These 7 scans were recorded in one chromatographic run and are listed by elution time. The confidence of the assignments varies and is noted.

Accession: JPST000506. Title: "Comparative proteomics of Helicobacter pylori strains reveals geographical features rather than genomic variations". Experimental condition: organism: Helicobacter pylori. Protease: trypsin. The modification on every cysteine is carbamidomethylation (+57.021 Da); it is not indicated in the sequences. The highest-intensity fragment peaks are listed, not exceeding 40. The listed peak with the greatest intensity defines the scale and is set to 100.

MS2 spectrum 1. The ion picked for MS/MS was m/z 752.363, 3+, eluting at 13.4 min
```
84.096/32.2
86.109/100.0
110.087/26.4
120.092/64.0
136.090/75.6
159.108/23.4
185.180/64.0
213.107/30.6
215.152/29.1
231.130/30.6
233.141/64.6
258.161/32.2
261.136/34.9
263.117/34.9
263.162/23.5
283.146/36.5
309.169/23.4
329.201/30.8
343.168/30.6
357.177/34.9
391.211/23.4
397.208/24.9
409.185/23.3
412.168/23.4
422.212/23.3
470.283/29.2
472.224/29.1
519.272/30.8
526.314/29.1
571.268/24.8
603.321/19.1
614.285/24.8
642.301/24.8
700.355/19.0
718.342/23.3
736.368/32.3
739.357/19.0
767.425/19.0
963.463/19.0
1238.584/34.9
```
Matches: unidentified

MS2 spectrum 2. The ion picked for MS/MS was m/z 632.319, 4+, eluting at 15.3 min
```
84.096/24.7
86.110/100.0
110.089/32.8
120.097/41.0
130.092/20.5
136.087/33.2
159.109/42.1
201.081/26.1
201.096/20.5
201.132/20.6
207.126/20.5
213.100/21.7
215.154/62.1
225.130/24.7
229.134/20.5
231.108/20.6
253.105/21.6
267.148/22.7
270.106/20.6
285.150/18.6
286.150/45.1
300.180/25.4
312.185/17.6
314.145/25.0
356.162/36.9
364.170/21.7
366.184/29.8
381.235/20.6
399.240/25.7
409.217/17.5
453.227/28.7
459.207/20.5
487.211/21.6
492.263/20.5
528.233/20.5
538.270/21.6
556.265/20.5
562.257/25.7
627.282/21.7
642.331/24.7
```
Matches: no reliable match

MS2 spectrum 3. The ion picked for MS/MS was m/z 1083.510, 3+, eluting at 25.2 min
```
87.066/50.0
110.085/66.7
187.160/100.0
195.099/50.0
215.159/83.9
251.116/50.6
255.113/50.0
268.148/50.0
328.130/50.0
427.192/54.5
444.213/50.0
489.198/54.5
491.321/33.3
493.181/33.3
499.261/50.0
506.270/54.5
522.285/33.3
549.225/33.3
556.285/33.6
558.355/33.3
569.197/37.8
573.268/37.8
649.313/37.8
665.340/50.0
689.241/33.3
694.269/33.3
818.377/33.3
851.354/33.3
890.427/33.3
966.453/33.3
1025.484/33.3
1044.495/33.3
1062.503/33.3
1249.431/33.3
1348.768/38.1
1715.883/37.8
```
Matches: not identified

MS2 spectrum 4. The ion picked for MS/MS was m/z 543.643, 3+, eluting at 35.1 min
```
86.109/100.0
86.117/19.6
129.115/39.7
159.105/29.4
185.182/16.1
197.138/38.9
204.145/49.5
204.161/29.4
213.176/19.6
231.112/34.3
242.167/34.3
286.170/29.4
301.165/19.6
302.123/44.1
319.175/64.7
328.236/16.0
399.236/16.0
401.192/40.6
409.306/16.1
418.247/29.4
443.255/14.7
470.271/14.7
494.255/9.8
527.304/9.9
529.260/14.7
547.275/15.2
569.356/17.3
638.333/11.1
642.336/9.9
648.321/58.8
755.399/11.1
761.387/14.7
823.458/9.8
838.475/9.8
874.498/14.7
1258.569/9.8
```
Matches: unassigned

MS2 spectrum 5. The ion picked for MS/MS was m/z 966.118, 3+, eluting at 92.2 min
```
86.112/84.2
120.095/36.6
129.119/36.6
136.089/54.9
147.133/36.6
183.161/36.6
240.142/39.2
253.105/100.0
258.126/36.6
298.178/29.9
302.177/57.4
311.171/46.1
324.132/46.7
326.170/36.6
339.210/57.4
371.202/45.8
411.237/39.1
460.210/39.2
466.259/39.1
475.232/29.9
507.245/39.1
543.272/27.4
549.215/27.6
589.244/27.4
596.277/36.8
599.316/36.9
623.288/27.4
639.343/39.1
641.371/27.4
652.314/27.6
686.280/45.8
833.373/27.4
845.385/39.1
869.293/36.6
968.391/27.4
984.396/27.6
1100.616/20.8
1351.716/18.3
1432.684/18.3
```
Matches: no reliable match

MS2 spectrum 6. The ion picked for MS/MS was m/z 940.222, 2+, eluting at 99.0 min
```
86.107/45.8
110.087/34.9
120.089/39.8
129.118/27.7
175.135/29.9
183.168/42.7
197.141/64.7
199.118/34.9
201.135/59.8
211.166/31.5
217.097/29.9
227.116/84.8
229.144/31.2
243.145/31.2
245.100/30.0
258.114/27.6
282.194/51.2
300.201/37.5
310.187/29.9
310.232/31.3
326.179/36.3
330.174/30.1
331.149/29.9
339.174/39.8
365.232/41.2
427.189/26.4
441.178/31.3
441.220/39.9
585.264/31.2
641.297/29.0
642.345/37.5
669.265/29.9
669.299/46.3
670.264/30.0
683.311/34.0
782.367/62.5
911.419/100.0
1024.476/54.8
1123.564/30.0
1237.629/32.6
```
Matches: no reliable match

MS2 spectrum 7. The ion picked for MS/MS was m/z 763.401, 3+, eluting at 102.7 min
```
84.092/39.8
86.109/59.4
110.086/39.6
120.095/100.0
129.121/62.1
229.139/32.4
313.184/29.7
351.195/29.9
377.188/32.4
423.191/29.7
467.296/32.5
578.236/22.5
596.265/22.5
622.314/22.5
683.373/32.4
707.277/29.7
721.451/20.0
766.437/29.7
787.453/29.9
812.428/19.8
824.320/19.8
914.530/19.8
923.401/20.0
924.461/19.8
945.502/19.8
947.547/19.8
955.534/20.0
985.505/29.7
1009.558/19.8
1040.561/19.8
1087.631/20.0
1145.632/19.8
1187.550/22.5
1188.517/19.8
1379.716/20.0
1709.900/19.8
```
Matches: unknown